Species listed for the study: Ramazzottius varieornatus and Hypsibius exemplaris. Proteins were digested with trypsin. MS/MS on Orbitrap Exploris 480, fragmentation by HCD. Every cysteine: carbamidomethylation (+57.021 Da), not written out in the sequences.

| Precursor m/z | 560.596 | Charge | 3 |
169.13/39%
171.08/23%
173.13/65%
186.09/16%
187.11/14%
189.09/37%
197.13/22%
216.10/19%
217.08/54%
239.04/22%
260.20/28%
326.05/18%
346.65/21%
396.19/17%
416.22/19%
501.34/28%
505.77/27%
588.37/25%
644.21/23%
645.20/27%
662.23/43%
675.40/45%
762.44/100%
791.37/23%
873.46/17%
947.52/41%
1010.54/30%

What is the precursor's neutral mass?
In daltons, 1678.766, from (m/z − 1.00728) × 3.

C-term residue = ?
Lysine, symbol K.

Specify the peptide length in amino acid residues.
Peptide length = 17 residues.

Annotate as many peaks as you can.
- 260.20: y2
- 501.34: y5
- 588.37: y6
- 675.40: y7
- 762.44: y8
- 947.52: y10
- 217.08: b2
- 662.23: b6
- 873.46: y9-17
- 644.21: b6-18
- 645.20: b6-17
- 189.09: a2
- 186.09: int. NA
- 216.10: int. QS

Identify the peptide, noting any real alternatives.
TDTDDNAGQSSSGALIK - 99%

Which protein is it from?
Peptidase S1 domain-containing protein (RvY_03922-1, A0A1D1UWT0, Ramazzottius varieornatus), residues 522 to 538.

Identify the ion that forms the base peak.
You are looking at y8 at m/z 762.44, which corresponds to the last 8 residues (SSSGALIK), charge 1+.

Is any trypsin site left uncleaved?
It has none.

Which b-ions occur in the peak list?
b2 and b6.